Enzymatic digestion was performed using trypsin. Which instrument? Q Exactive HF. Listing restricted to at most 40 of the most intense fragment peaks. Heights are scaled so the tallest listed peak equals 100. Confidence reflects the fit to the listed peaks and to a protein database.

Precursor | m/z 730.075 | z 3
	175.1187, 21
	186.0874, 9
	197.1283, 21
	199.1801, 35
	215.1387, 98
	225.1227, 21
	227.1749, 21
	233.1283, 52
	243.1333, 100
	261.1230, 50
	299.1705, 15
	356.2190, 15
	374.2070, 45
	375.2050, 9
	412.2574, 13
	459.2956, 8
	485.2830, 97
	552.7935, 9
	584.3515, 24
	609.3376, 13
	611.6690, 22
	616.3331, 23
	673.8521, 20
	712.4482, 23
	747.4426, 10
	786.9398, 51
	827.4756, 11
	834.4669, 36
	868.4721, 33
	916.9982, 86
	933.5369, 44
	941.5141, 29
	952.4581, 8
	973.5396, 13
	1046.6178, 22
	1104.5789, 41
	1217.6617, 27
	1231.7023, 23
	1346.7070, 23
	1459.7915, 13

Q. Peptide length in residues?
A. 18 residues.

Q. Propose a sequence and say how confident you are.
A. ELLPYLLELYNDKVPNVR
Conf.: 0.99

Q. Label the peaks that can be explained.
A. 175.1187 [y1], 197.1283 [VP internal], 215.1387 [a2], 225.1227 [b2-H2O], 233.1283 [PY-CO internal], 243.1333 [b2], 261.1230 [PY internal], 356.2190 [b3], 374.2070 [LPY internal], 485.2830 [y4], 552.7935 [y9²⁺], 584.3515 [y5], 609.3376 [y10²⁺], 611.6690 [y15³⁺], 616.3331 [b5], 673.8521 [y11²⁺], 712.4482 [y6], 786.9398 [y13²⁺], 827.4756 [y7], 868.4721 [y14²⁺], 916.9982 [y15²⁺], 941.5141 [y8], 973.5396 [y16²⁺], 1104.5789 [y9], 1217.6617 [y10], 1346.7070 [y11], 1459.7915 [y12]
Likely interfering peptide: LIGQIVSSITASLR (2+, m/z 729.44): 227.1749 [b2], 412.2574 [b4], 834.4669 [y8], 933.5369 [y9], 1046.6178 [y10], 1231.7023 [y12]